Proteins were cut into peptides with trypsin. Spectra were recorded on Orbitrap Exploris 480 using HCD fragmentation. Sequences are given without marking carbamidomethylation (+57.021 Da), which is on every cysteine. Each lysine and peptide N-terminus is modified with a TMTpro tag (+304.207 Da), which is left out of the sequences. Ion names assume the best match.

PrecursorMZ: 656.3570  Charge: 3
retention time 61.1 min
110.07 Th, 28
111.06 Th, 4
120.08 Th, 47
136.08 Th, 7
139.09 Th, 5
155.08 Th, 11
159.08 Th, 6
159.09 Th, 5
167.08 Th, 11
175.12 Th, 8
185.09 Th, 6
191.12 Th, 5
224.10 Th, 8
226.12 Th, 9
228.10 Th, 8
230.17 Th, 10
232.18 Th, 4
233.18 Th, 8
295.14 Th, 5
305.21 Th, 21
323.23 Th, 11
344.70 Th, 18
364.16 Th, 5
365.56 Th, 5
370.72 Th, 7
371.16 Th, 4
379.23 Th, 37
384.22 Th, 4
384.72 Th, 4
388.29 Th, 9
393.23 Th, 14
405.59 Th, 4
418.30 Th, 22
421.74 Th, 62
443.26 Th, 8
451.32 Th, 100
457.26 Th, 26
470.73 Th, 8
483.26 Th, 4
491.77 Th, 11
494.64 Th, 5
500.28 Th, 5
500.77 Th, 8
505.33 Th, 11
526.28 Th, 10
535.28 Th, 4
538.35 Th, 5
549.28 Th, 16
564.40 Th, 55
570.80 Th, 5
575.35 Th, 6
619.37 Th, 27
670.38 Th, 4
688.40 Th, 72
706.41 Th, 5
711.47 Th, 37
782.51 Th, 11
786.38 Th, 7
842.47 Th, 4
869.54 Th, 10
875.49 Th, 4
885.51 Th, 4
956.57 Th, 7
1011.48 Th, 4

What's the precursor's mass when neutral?
Multiplying (m/z − 1.00728) by 3 gives a neutral mass of 1966.049 Da.

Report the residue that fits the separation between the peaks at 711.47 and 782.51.
The peaks are 71.04 apart, matching alanine (A) with residue mass 71.04.

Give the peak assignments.
451.32 y1 +K, 564.40 y2 +L, 711.47 y3 +F, 782.51 y4 +A, 869.54 y5 +S, 956.57 y6 +S, 418.30 b1 +L, 505.33 b2 +S, 619.37 b3 +N, 786.38 b4 +S(ph), 1011.48 b7 +PGA, 688.40 b4-H3PO4, 842.47 b6-H3PO4, 155.08 int PG, 159.08 int AS, 226.12 int PGA, 120.08 immonium F, 305.21 whole tag

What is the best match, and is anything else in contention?
LSNS(ph)PGASSAFLK
ID confidence: 0.99

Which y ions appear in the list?
y1, y2, y3, y4, y5 and y6.

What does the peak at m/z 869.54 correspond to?
The annotation at m/z 869.54 is y5, which stands for the last 5 residues (SAFLK), charge 1+.

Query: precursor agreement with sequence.
From the calculated m/z, 656.3547, an error of +3.5 ppm follows.

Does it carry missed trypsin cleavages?
No site was missed.